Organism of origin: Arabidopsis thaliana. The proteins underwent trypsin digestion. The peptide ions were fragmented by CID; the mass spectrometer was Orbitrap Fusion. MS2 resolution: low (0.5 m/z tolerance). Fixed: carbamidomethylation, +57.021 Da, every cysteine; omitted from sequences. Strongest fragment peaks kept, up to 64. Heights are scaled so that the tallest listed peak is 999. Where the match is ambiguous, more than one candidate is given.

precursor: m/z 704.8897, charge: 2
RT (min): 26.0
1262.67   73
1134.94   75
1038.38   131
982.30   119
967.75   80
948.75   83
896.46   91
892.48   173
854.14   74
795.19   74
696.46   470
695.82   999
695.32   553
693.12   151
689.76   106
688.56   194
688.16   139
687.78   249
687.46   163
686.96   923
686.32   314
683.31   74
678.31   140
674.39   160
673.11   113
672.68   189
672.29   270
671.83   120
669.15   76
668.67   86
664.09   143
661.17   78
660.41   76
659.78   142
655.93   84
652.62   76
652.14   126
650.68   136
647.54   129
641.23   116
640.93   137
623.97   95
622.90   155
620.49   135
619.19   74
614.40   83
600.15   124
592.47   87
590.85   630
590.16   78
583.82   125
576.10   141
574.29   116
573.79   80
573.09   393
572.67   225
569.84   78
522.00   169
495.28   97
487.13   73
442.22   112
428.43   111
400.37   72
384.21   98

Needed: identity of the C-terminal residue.
It is lysine (K).

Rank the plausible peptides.
LEKAATYDEIKK
Chance of being right: 0.99

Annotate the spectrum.
442.22: b4
495.28: b5-H2O
583.82: y10 2+
614.40: b6
695.82: prec-H2O 2+
892.48: b8
896.46: y7
967.75: y8
1038.38: y9
1262.67: b11

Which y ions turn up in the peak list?
y7, y8, y9 and y10.

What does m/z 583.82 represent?
The peak at m/z 583.82 is y10 2+: the last 10 residues (KAATYDEIKK), charge 2+.

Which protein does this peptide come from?
Glyceraldehyde-3-phosphate dehydrogenase GAPC2, cytosolic (GAPC2, Q9FX54), residues 253 to 264; it is shared, with other genes numbering 4.

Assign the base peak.
It is prec-H2O 2+ at m/z 695.82: the whole peptide after loss of water.